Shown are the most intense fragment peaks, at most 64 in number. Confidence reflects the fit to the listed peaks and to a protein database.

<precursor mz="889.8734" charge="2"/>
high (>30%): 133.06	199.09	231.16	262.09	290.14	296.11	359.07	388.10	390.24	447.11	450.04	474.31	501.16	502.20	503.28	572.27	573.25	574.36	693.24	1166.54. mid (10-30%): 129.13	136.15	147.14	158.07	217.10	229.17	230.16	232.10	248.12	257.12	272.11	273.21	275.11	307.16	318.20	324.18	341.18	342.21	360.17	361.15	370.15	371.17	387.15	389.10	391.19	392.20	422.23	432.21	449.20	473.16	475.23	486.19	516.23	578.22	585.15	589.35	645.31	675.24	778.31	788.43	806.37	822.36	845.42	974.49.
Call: C[+57.0215]EC[+57.0215]YPGYEMDLLTK
Conf.: 0.99
Modifications: carbamidomethylation on C1 and carbamidomethylation on C3; Molecular formula: C76H115N17O26S3; Monoisotopic mass: 1777.7361 Da; Cleavages seen: 8 of 13; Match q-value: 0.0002; Protein's organism: Homo sapiens; Observed mass: 1777.732 Da
Annotation:
450.04	b3
290.14	b2
1166.54	y10
262.09	a2
474.31	y4
133.06	a1
136.15	immonium Y
129.13	y1-H2O
248.12	y2
147.14	y1
585.15	a4
361.15	y3
272.11	b2-H2O
589.35	y5
422.23	a3
432.21	b3-H2O
475.23	y4 13C

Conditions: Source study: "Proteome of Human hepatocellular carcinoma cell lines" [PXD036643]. Taxonomy: Homo sapiens. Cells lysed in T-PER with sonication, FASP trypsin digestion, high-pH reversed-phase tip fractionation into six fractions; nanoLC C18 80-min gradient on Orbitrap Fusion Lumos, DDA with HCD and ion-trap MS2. The protein sample was treated with trypsin for digestion. Frag. method: HCD. Fragment tolerance: 0.5 m/z.